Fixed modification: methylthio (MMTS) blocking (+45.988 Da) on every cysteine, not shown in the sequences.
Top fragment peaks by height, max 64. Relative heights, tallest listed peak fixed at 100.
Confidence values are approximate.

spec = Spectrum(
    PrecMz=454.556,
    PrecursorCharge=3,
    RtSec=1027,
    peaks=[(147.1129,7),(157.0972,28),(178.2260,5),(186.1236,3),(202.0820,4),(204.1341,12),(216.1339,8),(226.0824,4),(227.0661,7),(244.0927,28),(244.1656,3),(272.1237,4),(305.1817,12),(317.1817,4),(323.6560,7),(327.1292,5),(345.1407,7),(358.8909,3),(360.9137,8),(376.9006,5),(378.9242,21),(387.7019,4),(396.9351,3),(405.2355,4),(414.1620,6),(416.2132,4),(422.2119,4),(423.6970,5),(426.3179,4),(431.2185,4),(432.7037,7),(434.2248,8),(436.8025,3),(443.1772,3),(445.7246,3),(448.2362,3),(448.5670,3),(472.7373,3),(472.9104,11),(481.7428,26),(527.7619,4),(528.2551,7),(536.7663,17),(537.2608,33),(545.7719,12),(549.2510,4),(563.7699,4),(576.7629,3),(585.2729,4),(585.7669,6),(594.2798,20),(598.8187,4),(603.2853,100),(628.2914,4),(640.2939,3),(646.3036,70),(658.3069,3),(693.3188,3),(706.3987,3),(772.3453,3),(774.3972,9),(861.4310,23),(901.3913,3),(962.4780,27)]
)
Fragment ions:
  147.1129 y1 +K
  204.1341 y2 +G
  305.1817 y3 +T
  434.2248 y4 +E
  549.2510 y5 +D
  646.3036 y6 +P
  323.6560 y6++
  774.3972 y7 +K
  387.7019 y7++
  861.4310 y8 +S
  431.2185 y8++
  962.4780 y9 +T
  481.7428 y9++
  545.7719 y10++ +Q
  603.2853 y11++ +D
  157.0972 b2 +GV
  272.1237 b3 +D
  186.1236 y2-H2O
  416.2132 y4-H2O
  628.2914 y6-H2O
  422.2119 y8-H2O++
  472.7373 y9-H2O++
  536.7663 y10-H2O++
  537.2608 y10-NH3++
  594.2798 y11-H2O++
  216.1339 int SK
  244.0927 int DQ
  317.1817 int TSK
  327.1292 int DQT-H2O
  345.1407 int DQT
  443.1772 int PDET
Possible sequences:
- GVDQTSKPDETGK	secure, 99%
Mods: none
Molecular formula: C55H92N16O24
Explained intensity: 75%
Protein match: Zinc finger protein 638 (Zfp638, E9QML5)
Precursor neutral mass: 1360.646 Da
Stretches of unproven order: G1-V2

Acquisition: This one is from Mus musculus. The sample: strain: TSGFP trophoblast stem cell line; material: trophoblast stem cells; genotype: Tbl1x-3xFlag overexpression; treatment: PD0325901; dose: 3 µM; extract: anti-FLAG co-immunoprecipitation of nuclear extract, on-bead digest; method: Orbitrap Fusion Lumos. Enzyme: trypsin. The technique used to fragment the peptides was HCD.